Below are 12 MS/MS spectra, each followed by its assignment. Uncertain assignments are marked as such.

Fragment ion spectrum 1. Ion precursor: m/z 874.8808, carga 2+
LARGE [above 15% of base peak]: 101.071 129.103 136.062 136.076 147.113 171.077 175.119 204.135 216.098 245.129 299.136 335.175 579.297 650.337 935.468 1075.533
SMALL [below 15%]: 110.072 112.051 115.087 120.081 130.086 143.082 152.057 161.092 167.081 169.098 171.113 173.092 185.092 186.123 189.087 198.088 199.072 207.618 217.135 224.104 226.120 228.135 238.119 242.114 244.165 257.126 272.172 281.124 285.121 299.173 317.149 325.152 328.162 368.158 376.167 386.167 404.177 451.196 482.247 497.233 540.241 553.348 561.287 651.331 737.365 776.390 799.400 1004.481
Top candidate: TSQSTAAS[Phospho]PTSAPFMGK
Certainty: firm
Could also be: nothing close
PTMs: phosphorylation on S8
Mass error: -1.0 ppm
Organism: Neurospora crassa
Interpreted peaks: [(147.113, "y(1)"), (204.135, "y(2)"), (335.175, "y(3)"), (482.247, "y(4)"), (579.297, "y(5)"), (650.337, "y(6)"), (737.365, "y(7)"), (935.468, "y(9)"), (189.087, "b(2)"), (317.149, "b(3)"), (404.177, "b(4)"), (129.103, "y(1)-18"), (130.086, "y(1)-17"), (186.123, "y(2)-18"), (1004.481, "y(10)-98"), (1075.533, "y(11)-98"), (171.077, "b(2)-18"), (299.136, "b(3)-18"), (386.167, "b(4)-18"), (161.092, "a(2)"), (115.087, "int AA-28"), (143.082, "int AA"), (169.098, "int AP"), (173.092, "int TA"), (198.088, "int SQ-18"), (216.098, "int SQ"), (217.135, "int PF-28"), (245.129, "int PF"), (376.167, "int PFM"), (101.071, "imm. Q"), (120.081, "imm. F")]

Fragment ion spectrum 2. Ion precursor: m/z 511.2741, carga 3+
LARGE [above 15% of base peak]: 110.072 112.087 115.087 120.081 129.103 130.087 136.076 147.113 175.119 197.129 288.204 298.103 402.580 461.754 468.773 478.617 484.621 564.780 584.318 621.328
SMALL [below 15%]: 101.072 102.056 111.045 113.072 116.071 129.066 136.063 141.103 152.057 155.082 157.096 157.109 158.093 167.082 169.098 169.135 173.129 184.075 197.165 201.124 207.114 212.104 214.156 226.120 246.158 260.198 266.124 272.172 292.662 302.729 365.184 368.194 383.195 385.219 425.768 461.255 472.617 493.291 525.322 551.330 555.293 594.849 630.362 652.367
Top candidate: LDRIPVRPAT[Phospho]ASR
Certainty: fair
Could also be: LDRIPVRPATAS[Phospho]R (speculative)
Organism: Neurospora crassa
Interpreted peaks, assuming the first: [(175.119, "y(1)"), (385.219, "b(3)"), (425.768, "b(7)(2+)"), (157.109, "y(1)-18"), (158.093, "y(1)-17"), (584.318, "y(6)-98"), (292.662, "y(6)-98(2+)"), (468.773, "y(9)-98(2+)"), (525.322, "y(10)-98(2+)"), (368.194, "b(3)-17"), (551.330, "b(10)-98(2+)"), (630.362, "b(12)-98(2+)"), (201.124, "a(2)"), (478.617, "prec-98(3+)"), (112.087, "imm. R-17")]

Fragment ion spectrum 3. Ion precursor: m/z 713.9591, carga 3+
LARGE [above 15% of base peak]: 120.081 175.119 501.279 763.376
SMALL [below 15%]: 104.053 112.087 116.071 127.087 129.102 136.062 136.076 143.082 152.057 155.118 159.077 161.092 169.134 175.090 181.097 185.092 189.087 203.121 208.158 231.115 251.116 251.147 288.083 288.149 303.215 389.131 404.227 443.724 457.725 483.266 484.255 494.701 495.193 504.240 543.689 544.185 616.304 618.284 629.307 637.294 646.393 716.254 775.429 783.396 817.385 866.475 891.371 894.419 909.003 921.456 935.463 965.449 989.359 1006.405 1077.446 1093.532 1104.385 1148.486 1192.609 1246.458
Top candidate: RMS[Phospho]FNTGDDAAMFDPSAAR
Certainty: firm
Could also be: nothing close
PTMs: phosphorylation on S3
Mass error: +0.2 ppm
Organism: Neurospora crassa
Interpreted peaks: [(175.119, "y(1)"), (404.227, "y(4)"), (501.279, "y(5)"), (251.147, "y(5)(2+)"), (616.304, "y(6)"), (763.376, "y(7)"), (894.419, "y(8)"), (965.449, "y(9)"), (288.149, "b(2)"), (716.254, "b(5)"), (989.359, "b(8)"), (1104.385, "b(9)"), (1246.458, "b(11)"), (483.266, "y(5)-18"), (484.255, "y(5)-17"), (504.240, "b(4)-98"), (618.284, "b(5)-98"), (891.371, "b(8)-98"), (1006.405, "b(9)-98"), (543.689, "b(9)-18(2+)"), (544.185, "b(9)-17(2+)"), (1077.446, "b(10)-98"), (1148.486, "b(11)-98"), (143.082, "int AA"), (159.077, "int TG"), (185.092, "int PS"), (288.083, "int GDD"), (389.131, "int TGDD"), (104.053, "imm. M"), (112.087, "imm. R-17"), (120.081, "imm. F")]

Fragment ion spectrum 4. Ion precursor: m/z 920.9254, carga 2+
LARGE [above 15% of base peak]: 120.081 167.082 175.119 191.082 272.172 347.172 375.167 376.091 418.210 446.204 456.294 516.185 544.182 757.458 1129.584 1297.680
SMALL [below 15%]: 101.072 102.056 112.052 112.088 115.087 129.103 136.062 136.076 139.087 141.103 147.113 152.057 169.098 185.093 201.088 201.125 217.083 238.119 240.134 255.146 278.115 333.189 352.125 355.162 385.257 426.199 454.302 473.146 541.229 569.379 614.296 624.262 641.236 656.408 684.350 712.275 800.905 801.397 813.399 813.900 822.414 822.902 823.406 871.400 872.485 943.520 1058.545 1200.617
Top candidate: [Gln->pyro-Glu]-QPS[Phospho]PAPAADADTSIAIPR
Certainty: firm
Could also be: nothing close
PTMs: cyclisation to pyroglutamate on the N-terminus and phosphorylation on S3
Mass error: -2.3 ppm
Organism: Neurospora crassa
Interpreted peaks: [(175.119, "y(1)"), (272.172, "y(2)"), (385.257, "y(3)"), (456.294, "y(4)"), (569.379, "y(5)"), (656.408, "y(6)"), (757.458, "y(7)"), (872.485, "y(8)"), (943.520, "y(9)"), (1058.545, "y(10)"), (1129.584, "y(11)"), (1200.617, "y(12)"), (1297.680, "y(13)"), (376.091, "b(3)"), (473.146, "b(4)"), (544.182, "b(5)"), (641.236, "b(6)"), (712.275, "b(7)"), (255.146, "y(2)-17"), (191.082, "b(2)-18"), (278.115, "b(3)-98"), (375.167, "b(4)-98"), (446.204, "b(5)-98"), (614.296, "b(7)-98"), (871.400, "b(10)-98"), (516.185, "a(5)"), (141.103, "int PA-28"), (169.098, "int PA"), (201.125, "int SI"), (217.083, "int DT"), (240.134, "int APA"), (355.162, "int PAAD"), (426.199, "int PAADA"), (541.229, "int PAADAD"), (101.072, "imm. Q"), (112.088, "imm. R-17")]

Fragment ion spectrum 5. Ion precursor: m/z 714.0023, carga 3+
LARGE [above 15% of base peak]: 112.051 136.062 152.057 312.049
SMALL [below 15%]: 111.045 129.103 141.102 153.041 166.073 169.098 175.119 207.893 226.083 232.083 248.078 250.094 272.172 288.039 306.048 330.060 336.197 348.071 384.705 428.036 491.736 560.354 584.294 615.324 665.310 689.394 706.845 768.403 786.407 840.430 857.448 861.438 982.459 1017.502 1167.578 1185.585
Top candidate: KLQNTNSAPASS[Phospho]GDEASVKR
Certainty: tentative
Could also be: KLQNTNSAPAS[Phospho]SGDEASVKR (tentative)
Organism: Neurospora crassa
Interpreted peaks, assuming the first: [(175.119, "y(1)"), (560.354, "y(5)"), (689.394, "y(6)"), (861.438, "y(8)"), (786.407, "b(7)"), (857.448, "b(8)"), (336.197, "y(6)-18(2+)"), (1017.502, "y(10)-98"), (1185.585, "y(12)-98"), (768.403, "b(7)-18"), (384.705, "b(7)-18(2+)"), (840.430, "b(8)-17")]

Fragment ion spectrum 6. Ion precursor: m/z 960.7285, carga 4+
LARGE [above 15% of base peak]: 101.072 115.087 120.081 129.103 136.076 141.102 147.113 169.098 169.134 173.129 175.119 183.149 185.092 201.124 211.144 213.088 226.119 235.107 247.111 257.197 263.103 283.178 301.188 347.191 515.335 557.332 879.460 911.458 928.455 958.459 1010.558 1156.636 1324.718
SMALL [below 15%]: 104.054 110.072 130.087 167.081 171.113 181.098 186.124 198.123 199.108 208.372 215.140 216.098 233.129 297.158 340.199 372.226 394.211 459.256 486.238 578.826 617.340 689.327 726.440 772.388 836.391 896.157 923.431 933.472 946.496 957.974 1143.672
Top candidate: NS[Phospho]PDNRPQSFAELLNVPYPQPAPAPLTLDNSQLR
Certainty: tentative
Could also be: nothing close
Interpreted peaks: [(175.119, "y(1)"), (617.340, "y(5)"), (946.496, "y(8)"), (1156.636, "y(10)"), (578.826, "y(10)(2+)"), (1324.718, "y(12)"), (101.072, "imm. Q"), (120.081, "imm. F"), (136.076, "imm. Y")]

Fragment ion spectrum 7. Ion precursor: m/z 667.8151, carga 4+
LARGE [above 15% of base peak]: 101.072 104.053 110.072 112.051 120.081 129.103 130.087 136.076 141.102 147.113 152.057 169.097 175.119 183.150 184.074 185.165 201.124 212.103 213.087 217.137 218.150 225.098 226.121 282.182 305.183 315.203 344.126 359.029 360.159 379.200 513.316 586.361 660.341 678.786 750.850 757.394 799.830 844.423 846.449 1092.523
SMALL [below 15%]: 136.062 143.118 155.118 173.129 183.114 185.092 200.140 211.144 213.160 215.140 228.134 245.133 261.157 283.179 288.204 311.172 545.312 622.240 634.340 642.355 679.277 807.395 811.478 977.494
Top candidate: SHS[Phospho]EDQPREPIQGGLLSPDMVPAK
Certainty: good
Could also be: S[Phospho]HSEDQPREPIQGGLLSPDMVPAK (speculative)
PTMs: phosphorylation on S3
Mass error: -1.9 ppm
Organism: Neurospora crassa
Interpreted peaks, assuming the first: [(147.113, "y(1)"), (218.150, "y(2)"), (315.203, "y(3)"), (545.312, "y(5)"), (660.341, "y(6)"), (757.394, "y(7)"), (379.200, "y(7)(2+)"), (844.423, "y(8)"), (225.098, "b(2)"), (622.240, "b(10)(2+)"), (678.786, "b(11)(2+)"), (799.830, "b(14)(2+)"), (129.103, "y(1)-18"), (130.087, "y(1)-17"), (200.140, "y(2)-18"), (201.124, "y(2)-17"), (750.850, "b(14)-98(2+)"), (807.395, "b(15)-98(2+)"), (228.134, "int GGL"), (344.126, "int PDM"), (101.072, "imm. Q"), (104.053, "imm. M"), (110.072, "imm. H")]

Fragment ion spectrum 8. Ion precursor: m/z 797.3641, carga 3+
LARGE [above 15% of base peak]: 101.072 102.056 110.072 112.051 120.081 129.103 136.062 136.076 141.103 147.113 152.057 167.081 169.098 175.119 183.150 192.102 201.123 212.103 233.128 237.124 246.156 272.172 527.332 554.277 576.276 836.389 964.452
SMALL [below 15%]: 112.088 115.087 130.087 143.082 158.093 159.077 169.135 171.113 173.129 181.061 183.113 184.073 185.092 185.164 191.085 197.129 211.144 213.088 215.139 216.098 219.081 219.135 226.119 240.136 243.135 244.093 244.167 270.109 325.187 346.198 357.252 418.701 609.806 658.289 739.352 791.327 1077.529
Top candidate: SMSTSSIPNIS[Phospho]QLGAPYGASDAR
Certainty: speculative
Could also be: SMSTSS[Phospho]IPNISQLGAPYGASDAR (speculative); SMSTS[Phospho]SIPNISQLGAPYGASDAR (speculative); SMS[Phospho]TSSIPNISQLGAPYGASDAR (speculative)
Interpreted peaks, assuming the first: [(175.119, "y(1)"), (246.156, "y(2)"), (576.276, "y(6)"), (836.389, "y(8)"), (418.701, "y(8)(2+)"), (964.452, "y(10)"), (1077.529, "y(11)"), (219.081, "b(2)"), (158.093, "y(1)-17"), (216.098, "y(4)-17(2+)"), (191.085, "a(2)"), (226.119, "int GAP"), (325.187, "int IPN"), (101.072, "imm. Q"), (112.088, "imm. R-17"), (136.076, "imm. Y")]

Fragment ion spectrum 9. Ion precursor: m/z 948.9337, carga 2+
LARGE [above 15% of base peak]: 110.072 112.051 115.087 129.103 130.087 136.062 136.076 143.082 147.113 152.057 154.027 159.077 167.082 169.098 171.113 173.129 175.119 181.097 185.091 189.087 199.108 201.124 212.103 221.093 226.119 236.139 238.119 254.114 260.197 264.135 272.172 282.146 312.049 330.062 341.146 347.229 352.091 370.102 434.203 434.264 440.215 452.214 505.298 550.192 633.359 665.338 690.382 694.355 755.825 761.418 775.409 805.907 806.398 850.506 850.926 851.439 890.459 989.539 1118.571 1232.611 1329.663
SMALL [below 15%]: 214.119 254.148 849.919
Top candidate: STT[Phospho]PTPNEVEAGGAASSLK
Certainty: firm
Could also be: nothing close
PTMs: phosphorylation on T3
Mass error: +0.8 ppm
Organism: Neurospora crassa
Interpreted peaks: [(147.113, "y(1)"), (260.197, "y(2)"), (347.229, "y(3)"), (434.264, "y(4)"), (505.298, "y(5)"), (633.359, "y(7)"), (690.382, "y(8)"), (761.418, "y(9)"), (890.459, "y(10)"), (989.539, "y(11)"), (1118.571, "y(12)"), (1232.611, "y(13)"), (1329.663, "y(14)"), (665.338, "y(14)(2+)"), (189.087, "b(2)"), (370.102, "b(3)"), (129.103, "y(1)-18"), (130.087, "y(1)-17"), (805.907, "y(17)-98(2+)"), (352.091, "b(3)-18"), (550.192, "b(5)-18"), (341.146, "int PNE"), (440.215, "int PNEV")]

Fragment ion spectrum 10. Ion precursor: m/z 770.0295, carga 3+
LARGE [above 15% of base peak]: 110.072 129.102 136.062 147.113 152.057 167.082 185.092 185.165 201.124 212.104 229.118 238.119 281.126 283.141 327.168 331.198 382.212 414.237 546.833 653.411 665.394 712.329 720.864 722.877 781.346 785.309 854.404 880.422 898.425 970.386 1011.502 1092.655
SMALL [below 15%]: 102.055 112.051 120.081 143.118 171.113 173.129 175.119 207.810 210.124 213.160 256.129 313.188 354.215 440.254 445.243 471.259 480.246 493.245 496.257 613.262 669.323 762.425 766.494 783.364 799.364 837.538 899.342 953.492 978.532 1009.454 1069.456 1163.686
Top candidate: VEPGQVNSESVIVANGDTT[Phospho]PSK
Certainty: good
Could also be: nothing close
PTMs: phosphorylation on T19
Mass error: +1.5 ppm
Organism: Neurospora crassa
Interpreted peaks: [(147.113, "y(1)"), (331.198, "y(3)"), (613.262, "y(5)"), (785.309, "y(7)"), (899.342, "y(8)"), (970.386, "y(9)"), (1069.456, "y(10)"), (229.118, "b(2)"), (129.102, "y(1)-18"), (313.188, "y(3)-18"), (414.237, "y(4)-98"), (493.245, "b(5)-18"), (1009.454, "b(10)-18"), (201.124, "a(2)"), (283.141, "int PGQ"), (102.055, "imm. E")]

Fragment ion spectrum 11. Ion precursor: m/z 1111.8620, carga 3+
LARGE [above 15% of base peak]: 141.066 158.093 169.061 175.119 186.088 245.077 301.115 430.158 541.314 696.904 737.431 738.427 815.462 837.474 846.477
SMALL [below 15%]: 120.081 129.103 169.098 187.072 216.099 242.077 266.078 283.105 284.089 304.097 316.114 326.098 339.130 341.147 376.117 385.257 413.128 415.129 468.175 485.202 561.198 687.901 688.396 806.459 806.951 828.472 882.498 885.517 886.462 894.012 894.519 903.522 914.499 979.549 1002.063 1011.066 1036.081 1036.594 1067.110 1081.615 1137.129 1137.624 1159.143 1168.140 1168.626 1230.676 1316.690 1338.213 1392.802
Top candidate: NADEMGDSVSDLSQLPTT[Phospho]PTISTRPGPTPLR
Certainty: fair
Could also be: NADEMGDS[Phospho]VSDLSQLPTTPTISTRPGPTPLR (speculative)
Organism: Neurospora crassa
Interpreted peaks, assuming the first: [(175.119, "y(1)"), (385.257, "y(3)"), (737.431, "y(7)"), (1081.615, "y(10)"), (541.314, "y(10)(2+)"), (1392.802, "y(13)"), (696.904, "y(13)(2+)"), (886.462, "y(16)(2+)"), (186.088, "b(2)"), (301.115, "b(3)"), (430.158, "b(4)"), (561.198, "b(5)"), (687.901, "y(13)-18(2+)"), (688.396, "y(13)-17(2+)"), (738.427, "y(14)-98(2+)"), (837.474, "y(16)-98(2+)"), (894.012, "y(17)-98(2+)"), (1159.143, "y(22)-98(2+)"), (1338.213, "y(26)-98(2+)"), (169.061, "b(2)-17"), (283.105, "b(3)-18"), (284.089, "b(3)-17"), (413.128, "b(4)-17"), (158.093, "a(2)"), (187.072, "int AD"), (216.099, "int SQ"), (245.077, "int DE"), (304.097, "int MGD"), (316.114, "int ADE"), (376.117, "int DEM"), (894.519, "y(17)-98(2+) iso1")]

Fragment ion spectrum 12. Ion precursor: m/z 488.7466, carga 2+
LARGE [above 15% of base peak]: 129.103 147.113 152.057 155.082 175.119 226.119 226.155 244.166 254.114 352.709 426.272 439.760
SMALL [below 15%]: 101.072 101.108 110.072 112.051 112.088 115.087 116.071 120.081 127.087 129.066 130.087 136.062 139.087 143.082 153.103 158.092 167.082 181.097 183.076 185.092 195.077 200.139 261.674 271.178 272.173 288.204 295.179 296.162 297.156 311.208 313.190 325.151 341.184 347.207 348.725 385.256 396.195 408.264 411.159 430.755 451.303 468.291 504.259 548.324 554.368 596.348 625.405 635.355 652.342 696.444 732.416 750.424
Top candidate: [Gln->pyro-Glu]-QAAAKLS[Phospho]PK
Certainty: firm
Could also be: nothing close
PTMs: cyclisation to pyroglutamate on the N-terminus and phosphorylation on S7
Mass error: -0.4 ppm
Organism: Neurospora crassa
Interpreted peaks: [(147.113, "y(1)"), (244.166, "y(2)"), (652.342, "y(5)"), (183.076, "b(2)"), (254.114, "b(3)"), (325.151, "b(4)"), (129.103, "y(1)-18"), (130.087, "y(1)-17"), (226.155, "y(2)-18"), (313.190, "y(3)-98"), (426.272, "y(4)-98"), (554.368, "y(5)-98"), (625.405, "y(6)-98"), (696.444, "y(7)-98"), (348.725, "y(7)-98(2+)"), (548.324, "b(6)-18"), (635.355, "b(7)-98"), (155.082, "a(2)"), (226.119, "a(3)"), (297.156, "a(4)"), (439.760, "prec-98(2+)"), (115.087, "int AA-28"), (143.082, "int AA"), (200.139, "int AK"), (271.178, "int AAK"), (101.072, "imm. Q"), (101.108, "imm. K")]

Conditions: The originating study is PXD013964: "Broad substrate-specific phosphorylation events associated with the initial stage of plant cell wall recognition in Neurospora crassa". Organism(s): Neurospora crassa. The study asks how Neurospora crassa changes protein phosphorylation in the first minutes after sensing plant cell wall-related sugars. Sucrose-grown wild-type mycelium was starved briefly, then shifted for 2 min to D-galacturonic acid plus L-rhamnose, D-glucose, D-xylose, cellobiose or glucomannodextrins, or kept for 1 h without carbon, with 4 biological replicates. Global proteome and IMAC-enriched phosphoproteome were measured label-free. Digestion: trypsin. Measured on Q Exactive.